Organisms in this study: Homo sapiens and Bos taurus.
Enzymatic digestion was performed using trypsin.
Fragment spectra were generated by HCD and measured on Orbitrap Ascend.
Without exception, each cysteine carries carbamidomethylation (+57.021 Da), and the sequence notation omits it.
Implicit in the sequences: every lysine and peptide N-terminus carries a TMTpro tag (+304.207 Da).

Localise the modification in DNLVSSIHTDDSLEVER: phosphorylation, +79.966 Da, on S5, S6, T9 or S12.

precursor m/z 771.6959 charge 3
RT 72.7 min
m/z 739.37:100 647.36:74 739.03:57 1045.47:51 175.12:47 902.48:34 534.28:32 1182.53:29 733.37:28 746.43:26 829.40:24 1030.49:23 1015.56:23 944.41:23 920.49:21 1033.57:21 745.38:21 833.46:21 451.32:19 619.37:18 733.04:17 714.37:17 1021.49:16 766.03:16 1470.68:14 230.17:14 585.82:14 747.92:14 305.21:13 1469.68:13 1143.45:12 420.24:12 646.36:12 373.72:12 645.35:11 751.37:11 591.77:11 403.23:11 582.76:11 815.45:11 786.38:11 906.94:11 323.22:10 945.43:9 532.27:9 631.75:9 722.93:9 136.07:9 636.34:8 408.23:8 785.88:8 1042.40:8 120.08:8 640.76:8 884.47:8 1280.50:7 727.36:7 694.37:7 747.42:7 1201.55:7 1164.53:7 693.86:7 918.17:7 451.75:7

The modification lies on S12, hence DNLVSSIHTDDS(ph)LEVER. When tested against b9++ at 636.34, b11++ at 751.37 and y8 at 1042.40, the placement at S12 holds and the placement at T9 does not. Looking at b8++ at 585.82, b6 at 920.49 and b7 at 1033.57, the match is with S12, not with S6. On the basis of b5 at 833.46, b6 at 920.49 and b7 at 1033.57, the site that fits is S12, not S5.

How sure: confident, 99%
Fragment ions:
* 175.12 = y1
* 305.21 = cleaved tag
* 403.23 = y3
* 420.24 = b1
* 532.27 = y4
* 534.28 = b2
* 585.82 = b8++
* 591.77 = y10-H3PO4++
* 619.37 = a3
* 631.75 = y10-H2O++
* 636.34 = b9++
* 640.76 = y10++
* 645.35 = y5
* 647.36 = b3
* 693.86 = b10++
* 714.37 = y6-H3PO4
* 739.03 = precursor-H3PO4+++
* 739.37 = precursor-H3PO4+++ isotope
* 746.43 = b4
* 751.37 = b11++
* 785.88 = b12-H3PO4++
* 786.38 = b12-H3PO4++ isotope
* 815.45 = b5-H2O
* 829.40 = y7-H3PO4
* 833.46 = b5
* 902.48 = b6-H2O
* 906.94 = b14-H3PO4++
* 920.49 = b6
* 944.41 = y8-H3PO4
* 1015.56 = b7-H2O
* 1033.57 = b7
* 1042.40 = y8
* 1045.47 = y9-H3PO4
* 1143.45 = y9
* 1182.53 = y10-H3PO4
* 1280.50 = y10
* 1469.68 = y13-H3PO4
* 1470.68 = y13-H3PO4 isotope